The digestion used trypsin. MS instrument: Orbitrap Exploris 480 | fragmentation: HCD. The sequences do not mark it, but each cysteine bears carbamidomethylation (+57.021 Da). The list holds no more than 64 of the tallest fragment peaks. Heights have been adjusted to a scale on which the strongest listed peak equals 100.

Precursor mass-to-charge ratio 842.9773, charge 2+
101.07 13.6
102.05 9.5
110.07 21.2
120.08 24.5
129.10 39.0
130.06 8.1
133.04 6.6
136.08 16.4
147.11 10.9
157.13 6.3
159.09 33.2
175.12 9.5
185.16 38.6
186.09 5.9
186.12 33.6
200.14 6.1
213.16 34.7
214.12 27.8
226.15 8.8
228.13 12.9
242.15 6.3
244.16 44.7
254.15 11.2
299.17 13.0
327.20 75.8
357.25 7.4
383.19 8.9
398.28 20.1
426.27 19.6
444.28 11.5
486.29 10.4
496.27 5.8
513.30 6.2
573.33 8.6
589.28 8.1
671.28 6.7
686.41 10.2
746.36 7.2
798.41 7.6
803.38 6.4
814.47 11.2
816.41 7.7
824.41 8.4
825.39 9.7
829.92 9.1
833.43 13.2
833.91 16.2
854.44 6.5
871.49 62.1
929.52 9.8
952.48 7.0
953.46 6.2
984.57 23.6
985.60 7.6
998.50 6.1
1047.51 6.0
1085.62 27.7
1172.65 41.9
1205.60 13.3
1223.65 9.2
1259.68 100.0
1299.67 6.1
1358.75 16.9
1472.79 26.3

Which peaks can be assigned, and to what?
101.07 → imm(Q)
102.05 → imm(E)
129.10 → y1-H2O
147.11 → y1
185.16 → a2
186.09 → int. GQ
186.12 → int. VN-CO
213.16 → b2
214.12 → int. VN
226.15 → y2-H2O
242.15 → int. QL
244.16 → y2
299.17 → int. LGQ
327.20 → b3
357.25 → y3
398.28 → a4
426.27 → b4
444.28 → y4
496.27 → b5-NH3
513.30 → b5
573.33 → y5
686.41 → y6
814.47 → b8
871.49 → b9
984.57 → y9
1085.62 → y10
1172.65 → y11
1223.65 → b12-H2O
1259.68 → y12
1358.75 → y13
1472.79 → y14

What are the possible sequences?
IVNVSSTLGQLESLPK, 0.99

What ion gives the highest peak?
The ion y12 accounts for m/z 1259.68: the last 12 residues (SSTLGQLESLPK), charge 1+.

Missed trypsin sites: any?
Missed cleavages: none.

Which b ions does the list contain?
b2, b3, b4, b5, b8 and b9.